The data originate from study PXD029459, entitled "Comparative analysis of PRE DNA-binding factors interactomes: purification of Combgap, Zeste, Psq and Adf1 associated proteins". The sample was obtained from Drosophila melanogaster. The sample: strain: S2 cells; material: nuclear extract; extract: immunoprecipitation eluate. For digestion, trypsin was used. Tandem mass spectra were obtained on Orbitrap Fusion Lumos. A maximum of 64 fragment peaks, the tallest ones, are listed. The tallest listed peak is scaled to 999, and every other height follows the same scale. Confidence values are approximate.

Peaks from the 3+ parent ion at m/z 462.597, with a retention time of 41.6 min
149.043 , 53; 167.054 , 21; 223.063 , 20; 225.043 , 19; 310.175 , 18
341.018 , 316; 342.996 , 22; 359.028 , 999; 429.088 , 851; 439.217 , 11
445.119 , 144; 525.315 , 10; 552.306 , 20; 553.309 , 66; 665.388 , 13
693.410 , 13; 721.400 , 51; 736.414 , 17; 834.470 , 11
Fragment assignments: y2 +YK (310.175), y3 +E (439.217), y4 +I (552.306), y5 +L (665.388), y6 +A (736.414), b5 (553.309), b7 +PA (721.400), b8 +L (834.470), a5 (525.315)
Call: DLRPAPALIEYK
Reliability: probable
Formula: C64H104N16O18
Theoretical neutral mass: 1384.7715 Da
Intensity explained: 8%
Bonds covered: 6 of 11
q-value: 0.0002
Species: Drosophila melanogaster
Order not shown by the fragments: D1-A5, Y11-K12